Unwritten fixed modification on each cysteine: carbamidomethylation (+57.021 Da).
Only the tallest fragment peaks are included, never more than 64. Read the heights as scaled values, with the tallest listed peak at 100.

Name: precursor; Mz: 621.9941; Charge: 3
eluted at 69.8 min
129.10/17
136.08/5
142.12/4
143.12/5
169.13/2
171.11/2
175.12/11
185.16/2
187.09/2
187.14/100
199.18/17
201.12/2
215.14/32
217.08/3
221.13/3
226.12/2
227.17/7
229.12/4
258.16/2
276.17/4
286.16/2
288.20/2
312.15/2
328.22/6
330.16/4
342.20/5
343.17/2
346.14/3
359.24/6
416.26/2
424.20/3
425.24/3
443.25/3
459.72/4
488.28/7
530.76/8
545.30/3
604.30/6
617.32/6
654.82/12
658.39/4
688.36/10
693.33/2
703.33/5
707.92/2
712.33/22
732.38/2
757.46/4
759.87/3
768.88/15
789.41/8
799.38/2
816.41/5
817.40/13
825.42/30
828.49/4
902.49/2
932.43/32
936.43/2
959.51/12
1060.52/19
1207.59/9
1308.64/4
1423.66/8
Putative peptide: TILIDTFKDEAEEALR (secure)
Formula: C82H134N20O29; Explained intensity: 79%; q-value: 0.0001; Observed mass: 1862.960 Da; Residues whose order the peaks leave open: T1-I2
Annotated peaks:
129.10/17 ?
136.08/5 ?
142.12/4 ?
143.12/5 ?
169.13/2 ?
171.11/2 ?
175.12/11 y1
185.16/2 ?
187.09/2 ?
187.14/100 a2
199.18/17 int. IL-CO
201.12/2 int. ID-CO
215.14/32 b2
217.08/3 int. DT
221.13/3 ?
226.12/2 ?
227.17/7 int. IL
229.12/4 int. ID
258.16/2 ?
276.17/4 int. FK
286.16/2 ?
288.20/2 y2
312.15/2 int. IDT-H2O
328.22/6 b3
330.16/4 int. IDT
342.20/5 int. LID
343.17/2 ?
346.14/3 ?
359.24/6 y3
416.26/2 ?
424.20/3 ?
425.24/3 ?
443.25/3 int. LIDT
459.72/4 ?
488.28/7 y4
530.76/8 y9 2+
545.30/3 ?
604.30/6 y10 2+
617.32/6 y5
654.82/12 y11 2+
658.39/4 ?
688.36/10 y6
693.33/2 ?
703.33/5 y12-H2O 2+
707.92/2 ?
712.33/22 y12 2+
732.38/2 ?
757.46/4 ?
759.87/3 y13-H2O 2+
768.88/15 y13 2+
789.41/8 ?
799.38/2 ?
816.41/5 y14-H2O 2+
817.40/13 y7
825.42/30 y14 2+
828.49/4 ?
902.49/2 ?
932.43/32 y8
936.43/2 ?
959.51/12 ?
1060.52/19 y9
1207.59/9 y10
1308.64/4 y11
1423.66/8 y12

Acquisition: Organism of origin: Moorella thermoacetica ATCC 39073. Conditions of this sample: strain: ATCC 39073; material: spores; treatment: sporulation at 55 °C; medium: meat liver agar; extract: total spore protein extract. The proteins were cleaved with trypsin. For these measurements the instrument was Exactive Plus and fragmentation was done by HCD.